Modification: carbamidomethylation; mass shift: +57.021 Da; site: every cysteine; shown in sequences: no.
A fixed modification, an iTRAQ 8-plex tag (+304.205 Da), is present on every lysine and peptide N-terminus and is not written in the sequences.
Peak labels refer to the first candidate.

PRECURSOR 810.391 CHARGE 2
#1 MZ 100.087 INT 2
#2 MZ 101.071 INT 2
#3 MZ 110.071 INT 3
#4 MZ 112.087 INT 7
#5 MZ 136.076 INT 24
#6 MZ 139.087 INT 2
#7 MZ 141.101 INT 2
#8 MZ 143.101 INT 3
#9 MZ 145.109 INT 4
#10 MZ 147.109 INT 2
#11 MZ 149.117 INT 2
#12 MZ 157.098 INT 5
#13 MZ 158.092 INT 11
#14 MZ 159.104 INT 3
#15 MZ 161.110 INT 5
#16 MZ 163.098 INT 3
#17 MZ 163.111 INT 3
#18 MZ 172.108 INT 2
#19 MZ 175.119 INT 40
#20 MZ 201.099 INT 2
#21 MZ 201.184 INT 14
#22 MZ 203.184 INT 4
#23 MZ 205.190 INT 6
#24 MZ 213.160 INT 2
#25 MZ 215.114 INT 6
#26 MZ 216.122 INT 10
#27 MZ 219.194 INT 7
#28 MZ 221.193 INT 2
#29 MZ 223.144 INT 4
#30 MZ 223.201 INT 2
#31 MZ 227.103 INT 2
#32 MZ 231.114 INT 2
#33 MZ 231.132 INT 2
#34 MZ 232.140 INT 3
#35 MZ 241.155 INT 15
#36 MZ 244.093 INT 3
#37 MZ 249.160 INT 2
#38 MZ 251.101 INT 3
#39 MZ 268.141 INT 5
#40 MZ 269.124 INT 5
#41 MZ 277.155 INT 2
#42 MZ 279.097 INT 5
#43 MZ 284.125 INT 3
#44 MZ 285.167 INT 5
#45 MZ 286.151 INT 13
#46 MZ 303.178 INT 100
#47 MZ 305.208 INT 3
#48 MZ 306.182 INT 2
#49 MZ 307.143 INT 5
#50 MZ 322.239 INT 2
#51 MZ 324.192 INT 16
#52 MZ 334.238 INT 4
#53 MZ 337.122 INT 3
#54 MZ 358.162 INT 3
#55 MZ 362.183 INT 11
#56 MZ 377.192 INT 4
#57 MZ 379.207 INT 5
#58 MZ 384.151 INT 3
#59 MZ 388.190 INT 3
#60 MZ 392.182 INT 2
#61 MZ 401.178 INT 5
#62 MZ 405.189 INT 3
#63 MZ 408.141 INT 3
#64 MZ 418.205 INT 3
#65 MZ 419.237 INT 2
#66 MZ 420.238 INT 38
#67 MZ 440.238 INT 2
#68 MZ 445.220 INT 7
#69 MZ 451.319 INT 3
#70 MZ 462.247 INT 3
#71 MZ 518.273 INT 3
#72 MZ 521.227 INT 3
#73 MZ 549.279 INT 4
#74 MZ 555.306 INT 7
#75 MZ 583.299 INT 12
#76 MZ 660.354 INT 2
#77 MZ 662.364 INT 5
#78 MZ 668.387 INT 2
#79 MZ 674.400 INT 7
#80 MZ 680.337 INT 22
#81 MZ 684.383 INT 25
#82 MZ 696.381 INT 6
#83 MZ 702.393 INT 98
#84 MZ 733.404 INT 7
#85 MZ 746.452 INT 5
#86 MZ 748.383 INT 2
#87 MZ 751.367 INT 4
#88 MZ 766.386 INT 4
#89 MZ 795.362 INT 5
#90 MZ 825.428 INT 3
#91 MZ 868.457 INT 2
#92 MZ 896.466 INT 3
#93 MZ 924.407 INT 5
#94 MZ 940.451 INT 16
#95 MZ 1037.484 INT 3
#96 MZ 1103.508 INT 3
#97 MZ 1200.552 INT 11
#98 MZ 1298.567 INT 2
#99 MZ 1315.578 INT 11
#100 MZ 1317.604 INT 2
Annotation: Q immonium = 101.071, R-NH3 immonium = 112.087, Y immonium = 136.076, y(1)-NH3 = 158.092, y(1) = 175.119, DQ internal = 244.093, YL-CO internal = 249.160, DY-CO internal = 251.101, YL internal = 277.155, DY internal = 279.097, y(2)-H2O = 285.167, y(2)-NH3 = 286.151, y(2) = 303.178, LED internal = 358.162, y(3)-NH3 = 401.178, EDY internal = 408.141, y(3) = 418.205, b(1) = 420.238, YLED internal = 521.227, a(2) = 555.306, b(2) = 583.299, a(3) = 668.387, y(5) = 680.337, b(3) = 696.381, y(6) = 795.362, b(4) = 825.428, y(7) = 924.407, b(5) = 940.451, y(8) = 1037.484, b(6) = 1103.508, y(9) = 1200.552, b(8) = 1317.604
Best candidate: DYLEDYVDQR, 99%
Modified residues: only the fixed ones; Chemical formula: C64[13C]7H106N17[15N]O25; Theoretical neutral mass: 1618.7782 Da; Bond coverage: 9 of 9; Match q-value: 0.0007; Protein: Squalene synthase (PTTT1_LOCUS10173, A0A8J9SQZ5); Protein positions: 188-197

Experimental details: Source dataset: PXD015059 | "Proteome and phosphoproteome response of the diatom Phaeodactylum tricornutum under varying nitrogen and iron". Sample origin: Phaeodactylum tricornutum. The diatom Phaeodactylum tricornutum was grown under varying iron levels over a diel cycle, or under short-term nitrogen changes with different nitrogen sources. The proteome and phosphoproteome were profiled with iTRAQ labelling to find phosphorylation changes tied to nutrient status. Conditions of this sample: material: cells. Enzymatic digestion was performed using trypsin. Instrument = LTQ Orbitrap Velos.